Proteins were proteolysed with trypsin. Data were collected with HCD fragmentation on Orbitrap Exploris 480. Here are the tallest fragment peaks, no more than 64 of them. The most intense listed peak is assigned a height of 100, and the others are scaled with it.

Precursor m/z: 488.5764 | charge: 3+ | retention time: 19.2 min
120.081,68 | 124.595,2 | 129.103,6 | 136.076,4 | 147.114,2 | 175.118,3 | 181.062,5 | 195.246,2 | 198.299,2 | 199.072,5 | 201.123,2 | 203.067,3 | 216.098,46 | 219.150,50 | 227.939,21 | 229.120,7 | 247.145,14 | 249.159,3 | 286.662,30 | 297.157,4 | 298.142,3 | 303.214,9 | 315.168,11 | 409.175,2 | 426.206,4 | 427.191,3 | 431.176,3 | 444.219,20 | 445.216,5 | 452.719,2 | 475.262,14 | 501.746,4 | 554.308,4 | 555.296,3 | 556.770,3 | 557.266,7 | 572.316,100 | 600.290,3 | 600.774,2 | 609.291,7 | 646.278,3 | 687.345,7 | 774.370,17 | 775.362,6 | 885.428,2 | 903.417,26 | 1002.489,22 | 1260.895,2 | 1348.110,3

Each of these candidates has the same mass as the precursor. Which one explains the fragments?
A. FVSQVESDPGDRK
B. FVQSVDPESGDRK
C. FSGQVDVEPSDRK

FVSQVESDPGDRK (A).

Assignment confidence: almost certain
Peak assignments: 147.114 = y1; 303.214 = y2; 475.262 = y4; 572.316 = y5; 286.662 = y5 2+; 687.345 = y6; 774.370 = y7; 903.417 = y8; 1002.489 = y9; 501.746 = y9 2+; 609.291 = y11 2+; 247.145 = b2; 129.103 = y1-H2O; 554.308 = y5-H2O; 555.296 = y5-NH3; 556.770 = y10-H2O 2+; 557.266 = y10-NH3 2+; 600.290 = y11-H2O 2+; 600.774 = y11-NH3 2+; 444.219 = b4-H2O; 219.150 = a2; 201.123 = internal-VE-CO; 203.067 = internal-SD; 216.098 = internal-SQ; 229.120 = internal-VE; 297.157 = internal-VSQ-H2O; 315.168 = internal-VSQ; 431.176 = internal-VESD; 120.081 = immonium F